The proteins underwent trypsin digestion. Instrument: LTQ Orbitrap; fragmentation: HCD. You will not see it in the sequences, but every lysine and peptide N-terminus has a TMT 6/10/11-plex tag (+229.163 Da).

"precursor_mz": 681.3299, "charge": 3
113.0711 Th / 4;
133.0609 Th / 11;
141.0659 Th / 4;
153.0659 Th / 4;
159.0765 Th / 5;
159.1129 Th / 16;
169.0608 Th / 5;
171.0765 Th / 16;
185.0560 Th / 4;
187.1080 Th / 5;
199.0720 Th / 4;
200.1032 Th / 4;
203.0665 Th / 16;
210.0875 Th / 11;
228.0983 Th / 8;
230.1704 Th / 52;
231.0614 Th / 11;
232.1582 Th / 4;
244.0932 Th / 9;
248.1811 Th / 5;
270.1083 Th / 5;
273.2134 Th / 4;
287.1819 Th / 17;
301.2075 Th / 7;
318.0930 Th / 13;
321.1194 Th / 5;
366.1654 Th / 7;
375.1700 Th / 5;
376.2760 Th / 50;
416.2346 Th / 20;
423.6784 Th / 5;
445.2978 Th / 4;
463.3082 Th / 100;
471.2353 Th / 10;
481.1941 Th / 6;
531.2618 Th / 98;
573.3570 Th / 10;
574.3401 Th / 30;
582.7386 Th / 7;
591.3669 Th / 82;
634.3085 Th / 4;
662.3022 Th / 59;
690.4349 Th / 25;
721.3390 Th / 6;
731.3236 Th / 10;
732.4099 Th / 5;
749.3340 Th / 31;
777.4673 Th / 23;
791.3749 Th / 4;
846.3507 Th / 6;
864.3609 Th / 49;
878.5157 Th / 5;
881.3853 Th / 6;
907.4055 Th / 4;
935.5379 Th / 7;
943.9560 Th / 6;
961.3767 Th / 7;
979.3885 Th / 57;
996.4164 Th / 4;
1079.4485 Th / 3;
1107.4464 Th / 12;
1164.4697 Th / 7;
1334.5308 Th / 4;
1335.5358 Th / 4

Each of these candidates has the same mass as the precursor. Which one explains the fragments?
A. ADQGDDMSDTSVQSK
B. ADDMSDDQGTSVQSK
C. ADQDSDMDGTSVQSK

Pick B, ADDMSDDQGTSVQSK.

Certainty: very high
Peak annotations:
internal-GT-H2O 141.0659
internal-GT 159.0765
internal-SV-CO 159.1129
internal-SD-H2O 185.0560
internal-SV 187.1080
internal-SD 203.0665
whole tag 230.1704
internal-DD 231.0614
y2^2+ 232.1582
internal-DQ 244.0932
a1 273.2134
y3-H2O^2+ 287.1819
b1 301.2075
internal-SDD 318.0930
y1 376.2760
b2 416.2346
y2-H2O 445.2978
y2 463.3082
b3 531.2618
y3-H2O 573.3570
y3-NH3 574.3401
y3 591.3669
a4 634.3085
b4 662.3022
y4 690.4349
a5 721.3390
b5-H2O 731.3236
b5 749.3340
y5 777.4673
b6-H2O 846.3507
b6 864.3609
y6 878.5157
y7 935.5379
b7-H2O 961.3767
b7 979.3885
a8 1079.4485
b8 1107.4464
b9 1164.4697
b11-H2O 1334.5308
b11-H2O isotope 1335.5358